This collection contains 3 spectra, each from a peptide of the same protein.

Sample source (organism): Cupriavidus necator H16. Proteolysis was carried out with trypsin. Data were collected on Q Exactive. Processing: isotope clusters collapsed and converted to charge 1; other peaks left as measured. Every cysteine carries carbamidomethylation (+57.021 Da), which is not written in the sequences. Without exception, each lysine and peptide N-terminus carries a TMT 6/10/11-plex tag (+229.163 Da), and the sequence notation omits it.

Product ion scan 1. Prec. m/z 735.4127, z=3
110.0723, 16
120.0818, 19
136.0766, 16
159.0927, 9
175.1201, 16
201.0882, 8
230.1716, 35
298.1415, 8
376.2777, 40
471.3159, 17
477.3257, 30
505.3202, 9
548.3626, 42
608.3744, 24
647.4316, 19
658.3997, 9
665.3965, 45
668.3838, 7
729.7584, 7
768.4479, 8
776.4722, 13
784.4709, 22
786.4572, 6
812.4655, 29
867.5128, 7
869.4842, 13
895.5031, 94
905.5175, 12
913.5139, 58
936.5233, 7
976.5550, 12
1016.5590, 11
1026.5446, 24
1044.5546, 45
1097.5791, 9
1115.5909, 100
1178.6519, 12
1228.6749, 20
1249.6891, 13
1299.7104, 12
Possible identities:
#1 AGLHGFTMALAQ(+0.98)EVATK (0.99)
Fragment ions: 376.2777 is y1; 477.3257 is y2; 548.3626 is y3; 647.4316 is y4; 776.4722 is y5; 905.5175 is y6; 976.5550 is y7; 471.3159 is b3; 608.3744 is b4; 665.3965 is b5; 812.4655 is b6; 913.5139 is b7; 1044.5546 is b8; 1115.5909 is b9; 1228.6749 is b10; 1299.7104 is b11; 895.5031 is b7-H2O; 1026.5446 is b8-H2O; 1097.5791 is b9-H2O; 784.4709 is a6; 1016.5590 is a8; 201.0882 is int AQ(+0.98); 110.0723 is immonium H; 120.0818 is immonium F; 230.1716 is tag ion

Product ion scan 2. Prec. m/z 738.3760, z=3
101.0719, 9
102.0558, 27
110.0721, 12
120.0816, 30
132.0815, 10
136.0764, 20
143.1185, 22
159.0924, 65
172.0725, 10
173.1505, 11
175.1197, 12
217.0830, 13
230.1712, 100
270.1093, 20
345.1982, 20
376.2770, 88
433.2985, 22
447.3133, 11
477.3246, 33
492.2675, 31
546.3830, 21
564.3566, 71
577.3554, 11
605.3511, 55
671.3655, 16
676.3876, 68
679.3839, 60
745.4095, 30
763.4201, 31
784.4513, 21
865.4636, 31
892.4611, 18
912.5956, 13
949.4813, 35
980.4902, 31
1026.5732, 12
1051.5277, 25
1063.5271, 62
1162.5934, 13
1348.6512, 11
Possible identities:
#1 DFIASEGNVADWDSTK (0.99)
Fragment ions: 376.2770 is y1; 477.3246 is y2; 564.3566 is y3; 679.3839 is y4; 865.4636 is y5; 980.4902 is y6; 1051.5277 is y7; 345.1982 is b1; 492.2675 is b2; 605.3511 is b3; 676.3876 is b4; 763.4201 is b5; 892.4611 is b6; 949.4813 is b7; 1063.5271 is b8; 1162.5934 is b9; 1348.6512 is b11; 745.4095 is b5-H2O; 577.3554 is a3; 172.0725 is int GN; 217.0830 is int SE; 102.0558 is immonium E; 120.0816 is immonium F; 159.0924 is immonium W; 230.1712 is tag ion

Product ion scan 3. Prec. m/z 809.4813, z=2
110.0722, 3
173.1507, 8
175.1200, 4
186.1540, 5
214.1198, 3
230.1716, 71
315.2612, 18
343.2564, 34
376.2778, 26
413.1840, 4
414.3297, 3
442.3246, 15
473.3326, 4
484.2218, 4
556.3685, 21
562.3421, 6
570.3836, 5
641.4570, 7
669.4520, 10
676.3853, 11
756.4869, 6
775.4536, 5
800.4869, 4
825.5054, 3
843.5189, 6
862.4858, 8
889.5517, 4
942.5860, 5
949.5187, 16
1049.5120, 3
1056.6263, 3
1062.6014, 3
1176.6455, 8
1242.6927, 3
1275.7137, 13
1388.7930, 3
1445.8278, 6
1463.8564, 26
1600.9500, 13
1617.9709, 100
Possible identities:
#1 IVNISSVNGQ(+0.98)K (0.98)
Fragment ions: 376.2778 is y1; 562.3421 is y3; 676.3853 is y4; 775.4536 is y5; 862.4858 is y6; 949.5187 is y7; 1062.6014 is y8; 1176.6455 is y9; 1275.7137 is y10; 343.2564 is b1; 442.3246 is b2; 556.3685 is b3; 669.4520 is b4; 756.4869 is b5; 843.5189 is b6; 942.5860 is b7; 1056.6263 is b8; 1242.6927 is b10; 825.5054 is b6-H2O; 315.2612 is a1; 414.3297 is a2; 641.4570 is a4; 800.4869 is precursor-H2O++; 1617.9709 is precursor; 214.1198 is int VN; 230.1716 is tag ion

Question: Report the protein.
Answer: Acetoacetyl-CoA reductase (phaB, P14697).

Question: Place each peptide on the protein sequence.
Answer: DFIASEGNVADWDSTK (54-69), IVNISSVNGQK (135-145), AGLHGFTMALAQEVATK (158-174).

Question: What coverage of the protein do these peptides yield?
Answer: Residues covered: 44; residues in the protein: 246; coverage: 18%.